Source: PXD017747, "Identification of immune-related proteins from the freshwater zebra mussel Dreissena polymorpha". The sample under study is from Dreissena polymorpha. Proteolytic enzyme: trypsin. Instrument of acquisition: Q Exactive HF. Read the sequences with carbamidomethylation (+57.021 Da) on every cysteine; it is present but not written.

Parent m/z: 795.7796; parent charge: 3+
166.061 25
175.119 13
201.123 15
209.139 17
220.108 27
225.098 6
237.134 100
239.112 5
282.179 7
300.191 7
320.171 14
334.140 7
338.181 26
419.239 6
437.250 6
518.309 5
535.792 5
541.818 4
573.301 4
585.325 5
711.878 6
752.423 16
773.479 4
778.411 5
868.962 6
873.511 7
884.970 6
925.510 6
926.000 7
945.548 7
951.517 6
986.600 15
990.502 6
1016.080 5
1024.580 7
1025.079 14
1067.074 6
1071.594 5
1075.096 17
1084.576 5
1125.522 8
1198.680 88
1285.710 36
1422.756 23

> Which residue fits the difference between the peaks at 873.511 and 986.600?
The gap comes to 113.089. The residue that fits is leucine or isoleucine (L/I), residue mass 113.084.

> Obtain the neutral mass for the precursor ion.
It comes to 2384.317 Da, via (m/z − 1.00728) × 3.

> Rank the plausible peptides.
VHTVVISVQHSPDITVEQLRK [99%]

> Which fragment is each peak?
y(7)+ at 873.511, y(8)+ at 986.600, y(10)+ at 1198.680, y(11)+ at 1285.710, y(12)+ at 1422.756, y(12)++ at 711.878, y(15)++ at 868.962, y(16)++ at 925.510, y(18)++ at 1024.580, y(19)++ at 1075.096, b(2)+ at 237.134, b(3)+ at 338.181, b(4)+ at 437.250, y(18)-NH3++ at 1016.080, b(3)-H2O+ at 320.171, b(4)-H2O+ at 419.239, b(5)-H2O+ at 518.309, b(9)-H2O+ at 945.548, b(10)-H2O++ at 541.818, b(11)-H2O++ at 585.325, a(2)+ at 209.139, TV internal at 201.123, HS internal at 225.098, HT internal at 239.112, TVV-H2O internal at 282.179, TVV internal at 300.191, y(18)++ isotope at 1025.079

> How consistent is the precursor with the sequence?
The error is -0.3 ppm relative to the theoretical m/z of 795.7798.

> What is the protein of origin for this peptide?
S-adenosylmethionine synthase (DPMN_024154, A0A9D4RC16), residues 220 to 240.

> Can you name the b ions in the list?
b2, b3 and b4.